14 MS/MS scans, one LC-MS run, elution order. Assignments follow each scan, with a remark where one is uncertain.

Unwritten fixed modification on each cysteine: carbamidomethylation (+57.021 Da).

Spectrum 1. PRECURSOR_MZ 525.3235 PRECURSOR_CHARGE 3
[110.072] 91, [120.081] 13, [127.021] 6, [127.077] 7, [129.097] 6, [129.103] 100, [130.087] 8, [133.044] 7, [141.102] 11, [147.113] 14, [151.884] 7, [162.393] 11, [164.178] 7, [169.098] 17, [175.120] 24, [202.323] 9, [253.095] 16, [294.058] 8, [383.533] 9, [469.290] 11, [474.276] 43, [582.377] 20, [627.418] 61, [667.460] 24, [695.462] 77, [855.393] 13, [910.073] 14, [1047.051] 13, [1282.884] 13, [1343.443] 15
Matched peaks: 147.11 = y1, 627.42 = y6, 469.29 = b4, 582.38 = b5, 695.46 = b6, 474.28 = b8++, 129.10 = y1-H2O, 130.09 = y1-NH3, 667.46 = a6, 141.10 = PA-CO internal, 169.10 = PA internal, 253.10 = HD internal, 110.07 = immonium H
Possible peptides:
- RQAILLHDPAIKAK: 0.90
PTMs: none
Precursor mass error: +1.4 ppm
Intensity explained: 73%
Residues the ladder does not order: R1-I4, H7-D8, P9-A13

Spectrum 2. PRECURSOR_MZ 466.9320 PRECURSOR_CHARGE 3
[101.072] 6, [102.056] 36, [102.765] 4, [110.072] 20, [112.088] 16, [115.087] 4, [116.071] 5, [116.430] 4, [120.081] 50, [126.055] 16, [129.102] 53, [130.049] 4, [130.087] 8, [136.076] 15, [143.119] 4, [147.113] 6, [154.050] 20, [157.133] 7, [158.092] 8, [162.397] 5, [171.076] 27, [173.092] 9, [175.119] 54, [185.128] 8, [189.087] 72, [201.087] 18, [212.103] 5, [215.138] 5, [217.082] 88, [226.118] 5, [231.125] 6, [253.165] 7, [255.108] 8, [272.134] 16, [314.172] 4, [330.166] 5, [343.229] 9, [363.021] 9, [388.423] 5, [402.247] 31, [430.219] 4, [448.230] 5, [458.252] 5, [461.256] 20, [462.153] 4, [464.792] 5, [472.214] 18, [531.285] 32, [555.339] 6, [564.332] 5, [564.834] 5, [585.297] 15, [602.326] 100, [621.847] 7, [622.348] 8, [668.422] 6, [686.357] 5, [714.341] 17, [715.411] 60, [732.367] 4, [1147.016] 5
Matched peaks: 175.12 = y1, 343.23 = y5++, 564.33 = y9++, 621.85 = y10++, 272.13 = b2, 472.21 = b4, 585.30 = b5, 714.34 = b6, 158.09 = y1-NH3, 555.34 = y4-NH3, 668.42 = y5-NH3, 255.11 = b2-NH3, 461.26 = p-NH3+++, 101.07 = immonium Q, 102.06 = immonium E, 112.09 = immonium R-NH3, 564.83 = y9++ isotope, 622.35 = y10++ isotope
Possible peptides:
- RDAELEIQRLR: 0.95
PTMs: none
Precursor mass error: +0.2 ppm
Intensity explained: 26%
Residues the ladder does not order: A3-E4, I7-L10

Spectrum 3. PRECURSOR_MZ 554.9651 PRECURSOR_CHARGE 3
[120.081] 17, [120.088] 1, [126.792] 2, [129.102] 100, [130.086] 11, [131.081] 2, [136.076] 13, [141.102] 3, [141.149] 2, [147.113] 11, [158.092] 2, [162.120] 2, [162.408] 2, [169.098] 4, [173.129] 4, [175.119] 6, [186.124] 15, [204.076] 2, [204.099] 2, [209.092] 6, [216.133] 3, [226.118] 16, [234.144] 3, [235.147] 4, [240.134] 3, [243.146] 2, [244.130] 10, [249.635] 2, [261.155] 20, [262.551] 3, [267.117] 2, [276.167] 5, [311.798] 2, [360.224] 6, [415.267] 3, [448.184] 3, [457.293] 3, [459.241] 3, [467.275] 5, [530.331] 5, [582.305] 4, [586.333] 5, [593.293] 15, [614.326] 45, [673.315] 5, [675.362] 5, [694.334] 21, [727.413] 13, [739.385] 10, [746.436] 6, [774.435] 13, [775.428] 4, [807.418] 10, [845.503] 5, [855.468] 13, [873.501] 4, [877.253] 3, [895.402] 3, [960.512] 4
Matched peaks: 147.11 = y1, 261.16 = y2, 131.08 = y2++, 360.22 = y3, 530.33 = y5, 582.31 = y10++, 739.39 = y14++, 186.12 = b2, 243.15 = b3, 129.10 = y1-H2O, 130.09 = y1-NH3, 244.13 = y2-NH3, 169.10 = b2-NH3, 226.12 = b3-NH3, 448.18 = DFQG internal, 120.08 = immonium F
Possible peptides:
- GKGSLGDKDFQGLVNK: 0.90
PTMs: none
Precursor mass error: -0.1 ppm
Intensity explained: 47%
Residues the ladder does not order: G1-K2, S4-G6, D7-Q11, G12-L13

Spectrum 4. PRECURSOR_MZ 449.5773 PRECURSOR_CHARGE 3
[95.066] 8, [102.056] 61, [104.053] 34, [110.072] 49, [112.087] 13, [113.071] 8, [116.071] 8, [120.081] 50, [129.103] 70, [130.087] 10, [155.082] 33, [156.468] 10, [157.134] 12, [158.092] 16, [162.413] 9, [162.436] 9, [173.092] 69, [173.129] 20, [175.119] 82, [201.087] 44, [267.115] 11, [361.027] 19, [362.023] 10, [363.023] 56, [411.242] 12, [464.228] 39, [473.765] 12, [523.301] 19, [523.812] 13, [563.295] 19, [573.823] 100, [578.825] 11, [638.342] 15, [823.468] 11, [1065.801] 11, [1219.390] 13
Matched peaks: 175.12 = y1, 464.23 = y4, 563.30 = y5, 473.77 = y8++, 523.30 = y9++, 573.82 = y10++, 638.34 = y11++, 201.09 = b2, 158.09 = y1-NH3, 173.09 = a2, 102.06 = immonium E, 104.05 = immonium M, 112.09 = immonium R-NH3
Possible peptides:
- AETVNRLVGTMR: 0.98
PTMs: none
Precursor mass error: -2.6 ppm
Intensity explained: 53%
Residues the ladder does not order: N5-L7, G9-M11

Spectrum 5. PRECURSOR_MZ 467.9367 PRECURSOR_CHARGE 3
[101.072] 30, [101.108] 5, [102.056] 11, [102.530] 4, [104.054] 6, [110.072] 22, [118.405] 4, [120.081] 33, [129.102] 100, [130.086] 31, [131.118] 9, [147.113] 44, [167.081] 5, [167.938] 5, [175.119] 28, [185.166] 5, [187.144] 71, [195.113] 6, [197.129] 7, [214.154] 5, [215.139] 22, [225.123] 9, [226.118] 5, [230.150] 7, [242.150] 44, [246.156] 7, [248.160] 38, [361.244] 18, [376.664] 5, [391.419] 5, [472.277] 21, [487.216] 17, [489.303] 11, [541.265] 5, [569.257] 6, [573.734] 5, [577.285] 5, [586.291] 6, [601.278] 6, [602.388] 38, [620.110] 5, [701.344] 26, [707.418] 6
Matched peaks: 147.11 = y1, 248.16 = y2, 361.24 = y3, 489.30 = y4, 602.39 = y5, 215.14 = b2, 701.34 = b6, 129.10 = y1-H2O, 130.09 = y1-NH3, 230.15 = y2-H2O, 472.28 = y4-NH3, 197.13 = b2-H2O, 187.14 = a2, 214.15 = IQ-CO internal, 242.15 = IQ internal, 487.22 = KDNE internal, 101.07 = immonium Q, 101.11 = immonium K, 102.06 = immonium E
Possible peptides:
- TIKDNEVIQITK: 0.99
PTMs: none
Precursor mass error: +0.6 ppm
Intensity explained: 73%
Residues the ladder does not order: T1-I2, K3-E6

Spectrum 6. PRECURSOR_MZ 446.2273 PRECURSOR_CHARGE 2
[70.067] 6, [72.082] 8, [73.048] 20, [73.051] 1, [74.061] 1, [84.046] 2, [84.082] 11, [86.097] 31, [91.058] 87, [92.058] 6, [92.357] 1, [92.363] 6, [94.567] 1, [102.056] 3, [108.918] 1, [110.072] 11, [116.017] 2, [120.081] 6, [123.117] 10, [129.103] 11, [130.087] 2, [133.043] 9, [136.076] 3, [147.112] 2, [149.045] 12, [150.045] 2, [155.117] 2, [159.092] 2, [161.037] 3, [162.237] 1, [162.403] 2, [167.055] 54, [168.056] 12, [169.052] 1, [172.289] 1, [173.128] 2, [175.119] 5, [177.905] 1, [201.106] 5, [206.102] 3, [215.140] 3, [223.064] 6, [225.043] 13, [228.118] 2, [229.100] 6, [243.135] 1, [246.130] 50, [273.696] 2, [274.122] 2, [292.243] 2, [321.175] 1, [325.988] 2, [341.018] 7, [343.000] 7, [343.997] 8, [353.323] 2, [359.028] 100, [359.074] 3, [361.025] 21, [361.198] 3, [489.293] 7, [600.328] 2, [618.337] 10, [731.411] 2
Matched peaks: no assignments
Possible peptides: none found

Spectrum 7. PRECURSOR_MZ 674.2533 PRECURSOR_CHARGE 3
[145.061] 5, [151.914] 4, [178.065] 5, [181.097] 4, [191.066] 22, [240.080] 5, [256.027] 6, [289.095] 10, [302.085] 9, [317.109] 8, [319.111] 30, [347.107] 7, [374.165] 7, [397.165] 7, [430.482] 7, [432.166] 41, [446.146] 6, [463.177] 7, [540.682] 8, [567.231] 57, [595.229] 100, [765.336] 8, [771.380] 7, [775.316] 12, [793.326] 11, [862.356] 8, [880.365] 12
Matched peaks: no assignments
Possible peptides: no confident match

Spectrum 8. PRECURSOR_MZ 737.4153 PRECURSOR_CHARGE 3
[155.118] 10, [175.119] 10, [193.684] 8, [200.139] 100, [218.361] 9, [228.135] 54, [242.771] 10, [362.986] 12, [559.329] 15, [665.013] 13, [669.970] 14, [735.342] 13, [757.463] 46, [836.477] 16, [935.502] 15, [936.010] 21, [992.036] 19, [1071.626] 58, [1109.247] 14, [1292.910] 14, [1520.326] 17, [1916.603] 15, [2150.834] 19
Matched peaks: 175.12 = y1, 559.33 = y4, 757.46 = y6, 1071.63 = y9, 935.50 = y16++, 992.04 = y17++, 228.14 = b2, 200.14 = a2, 936.01 = y16++ isotope
Possible peptides:
- NIIAQNEEKVSQVVVKQQR: 0.90
PTMs: none
Precursor mass error: +2.8 ppm
Intensity explained: 65%
Residues the ladder does not order: N1-I2, A4-V10, S11-V13, K16-Q18

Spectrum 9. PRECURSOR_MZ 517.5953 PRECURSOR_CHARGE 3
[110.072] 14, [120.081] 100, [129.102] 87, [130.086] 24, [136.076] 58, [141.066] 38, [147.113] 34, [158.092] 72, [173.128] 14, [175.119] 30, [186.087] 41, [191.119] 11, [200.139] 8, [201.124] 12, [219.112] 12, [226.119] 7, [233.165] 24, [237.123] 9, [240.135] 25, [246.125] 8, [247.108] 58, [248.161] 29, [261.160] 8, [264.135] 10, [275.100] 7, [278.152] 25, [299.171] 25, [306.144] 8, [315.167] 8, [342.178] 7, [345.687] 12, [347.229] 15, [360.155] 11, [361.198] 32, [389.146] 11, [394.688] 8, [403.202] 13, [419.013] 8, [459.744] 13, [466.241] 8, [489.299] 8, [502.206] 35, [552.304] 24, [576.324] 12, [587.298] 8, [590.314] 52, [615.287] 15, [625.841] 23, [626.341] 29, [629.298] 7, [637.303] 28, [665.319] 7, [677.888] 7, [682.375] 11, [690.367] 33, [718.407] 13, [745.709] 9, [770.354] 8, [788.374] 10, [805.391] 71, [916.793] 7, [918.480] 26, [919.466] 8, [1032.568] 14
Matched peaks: 175.12 = y1, 361.20 = y2, 576.32 = y4, 690.37 = y5, 345.69 = y5++, 805.39 = y6, 403.20 = y6++, 918.48 = y7, 459.74 = y7++, 158.09 = y1-NH3, 788.37 = y6-NH3, 394.69 = y6-NH3++, 275.10 = b2-NH3, 389.15 = b3-NH3, 502.21 = b4-H2O, 615.29 = b5-H2O, 264.14 = a2, 342.18 = NNL internal, 136.08 = immonium Y
Possible peptides:
- QYNNLLDNSKWR: 0.99
PTMs: none
Precursor mass error: +0.2 ppm
Intensity explained: 34%
Residues the ladder does not order: Q1-L5, S9-K10
Probable second peptide in the scan: NALFASLNKGADVTK (3+, m/z 516.95): 147.11 = y1, 186.09 = b2, 248.16 = y2, 299.17 = b3, 347.23 = y3, 590.31 = y6, 718.41 = y7, 1032.57 = y10

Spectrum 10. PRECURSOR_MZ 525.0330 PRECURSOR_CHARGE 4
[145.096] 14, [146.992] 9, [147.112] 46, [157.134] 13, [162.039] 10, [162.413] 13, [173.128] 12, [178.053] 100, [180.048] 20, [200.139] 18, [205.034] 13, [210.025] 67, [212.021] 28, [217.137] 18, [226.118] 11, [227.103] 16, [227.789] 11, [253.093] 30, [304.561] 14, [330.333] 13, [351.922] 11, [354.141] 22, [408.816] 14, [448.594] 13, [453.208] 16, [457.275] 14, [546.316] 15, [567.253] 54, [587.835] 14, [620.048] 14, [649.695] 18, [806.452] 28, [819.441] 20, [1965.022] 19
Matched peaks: 147.11 = y1, 819.44 = y6, 253.09 = b2, 354.14 = b3, 453.21 = b4, 567.25 = b5
Possible peptides:
- HDTVNINLKDKPEWFLK: 0.90
PTMs: none
Precursor mass error: -1.2 ppm
Intensity explained: 25%
Residues the ladder does not order: H1-D2, I6-K11, P12-L16

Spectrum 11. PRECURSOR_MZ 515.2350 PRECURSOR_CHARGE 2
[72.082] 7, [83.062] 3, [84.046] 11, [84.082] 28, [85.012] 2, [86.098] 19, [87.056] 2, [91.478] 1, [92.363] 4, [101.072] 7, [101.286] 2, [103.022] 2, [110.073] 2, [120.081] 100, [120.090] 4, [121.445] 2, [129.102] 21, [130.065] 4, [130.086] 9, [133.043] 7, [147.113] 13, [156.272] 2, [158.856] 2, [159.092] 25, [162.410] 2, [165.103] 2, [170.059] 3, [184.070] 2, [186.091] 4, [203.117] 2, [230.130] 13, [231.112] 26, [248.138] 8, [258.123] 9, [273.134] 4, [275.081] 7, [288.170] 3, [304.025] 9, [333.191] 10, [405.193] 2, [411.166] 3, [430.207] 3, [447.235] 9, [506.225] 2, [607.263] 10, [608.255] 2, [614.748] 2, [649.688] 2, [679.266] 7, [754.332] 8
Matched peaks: 147.11 = y1, 333.19 = y2, 447.24 = y3, 607.26 = y4, 754.33 = y5, 129.10 = y1-H2O, 130.09 = y1-NH3, 430.21 = y3-NH3, 258.12 = b2-H2O, 405.19 = b3-H2O, 679.27 = b5-H2O, 101.07 = a1, 248.14 = a2, 506.23 = p-H2O++, 275.08 = CN internal, 84.05 = immonium Q-NH3, 84.08 = immonium K-NH3, 87.06 = immonium N, 120.08 = immonium F, 133.04 = immonium C(cam), 159.09 = immonium W
Possible peptides:
- QFFCNWK: 0.95
PTMs: only the fixed ones
Precursor mass error: +1.6 ppm
Intensity explained: 69%
Residues the ladder does not order: Q1-F2

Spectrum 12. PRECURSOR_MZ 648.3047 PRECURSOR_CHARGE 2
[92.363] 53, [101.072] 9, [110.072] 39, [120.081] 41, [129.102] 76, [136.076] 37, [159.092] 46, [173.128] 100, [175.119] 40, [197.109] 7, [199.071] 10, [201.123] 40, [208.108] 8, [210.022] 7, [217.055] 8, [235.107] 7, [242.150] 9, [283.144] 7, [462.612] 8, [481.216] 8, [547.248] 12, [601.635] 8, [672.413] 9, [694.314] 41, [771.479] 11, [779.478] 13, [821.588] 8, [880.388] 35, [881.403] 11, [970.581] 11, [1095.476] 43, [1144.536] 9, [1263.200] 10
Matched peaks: 175.12 = y1, 547.25 = y4, 694.31 = y5, 880.39 = y6, 1095.48 = y9, 201.12 = b2, 173.13 = a2, 120.08 = immonium F, 159.09 = immonium W
Possible peptides:
- SLSGAWFNEER: 0.90
PTMs: none
Precursor mass error: +0.5 ppm
Intensity explained: 51%
Residues the ladder does not order: S1-L2, S3-A5, N8-E10

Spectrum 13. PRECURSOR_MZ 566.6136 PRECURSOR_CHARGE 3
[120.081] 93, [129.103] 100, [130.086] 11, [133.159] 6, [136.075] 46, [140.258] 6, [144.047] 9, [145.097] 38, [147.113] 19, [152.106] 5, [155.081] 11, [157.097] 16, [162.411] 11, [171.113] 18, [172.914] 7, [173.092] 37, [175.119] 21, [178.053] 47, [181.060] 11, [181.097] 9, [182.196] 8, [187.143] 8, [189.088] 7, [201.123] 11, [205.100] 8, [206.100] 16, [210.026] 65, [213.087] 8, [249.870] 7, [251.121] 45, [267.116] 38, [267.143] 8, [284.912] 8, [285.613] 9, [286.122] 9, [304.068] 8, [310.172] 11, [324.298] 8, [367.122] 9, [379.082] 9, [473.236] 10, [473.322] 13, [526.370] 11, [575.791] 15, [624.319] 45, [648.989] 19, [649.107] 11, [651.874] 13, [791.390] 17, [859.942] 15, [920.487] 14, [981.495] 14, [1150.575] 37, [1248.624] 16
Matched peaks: 147.11 = y1, 310.17 = y2, 920.49 = y7, 1150.58 = y9, 575.79 = y9++, 624.32 = y10++, 173.09 = b2, 129.10 = y1-H2O, 130.09 = y1-NH3, 155.08 = b2-H2O, 286.12 = b3-H2O, 145.10 = a2, 120.08 = immonium F, 136.08 = immonium Y
Possible peptides:
- ATMFPTETYKAFYK: 0.90
PTMs: none
Precursor mass error: +1.1 ppm
Intensity explained: 45%
Residues the ladder does not order: A1-T2, M3-F4, T6-E7, T8-F12

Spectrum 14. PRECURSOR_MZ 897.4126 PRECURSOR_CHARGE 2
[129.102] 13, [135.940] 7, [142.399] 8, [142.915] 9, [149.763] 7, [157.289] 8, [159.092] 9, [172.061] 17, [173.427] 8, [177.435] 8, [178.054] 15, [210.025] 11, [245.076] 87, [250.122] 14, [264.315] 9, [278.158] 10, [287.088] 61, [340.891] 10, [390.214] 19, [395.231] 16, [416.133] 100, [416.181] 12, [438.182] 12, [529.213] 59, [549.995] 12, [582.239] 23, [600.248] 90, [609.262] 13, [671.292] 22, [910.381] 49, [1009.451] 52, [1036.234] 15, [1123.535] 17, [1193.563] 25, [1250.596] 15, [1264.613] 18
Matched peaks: no assignments
Possible peptides: no confident match

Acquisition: Organism: Salmo salar. The study tested how diets with graded levels of black soldier fly larvae meal or paste, replacing part of the protein of a fishmeal and plant protein control diet, affect gut health, immune response and the skin mucus proteome of pre-smolt Atlantic salmon. Seven diets (two controls, three larvae meal levels, two larvae paste levels) were fed to triplicate tanks for seven weeks, and skin mucus from three fish per diet was analysed by label-free proteomics. Conditions of this sample: material: skin mucus; time: 7 weeks of feeding. Enzyme used for proteolysis: trypsin. Spectra from Q Exactive, fragmentation method HCD.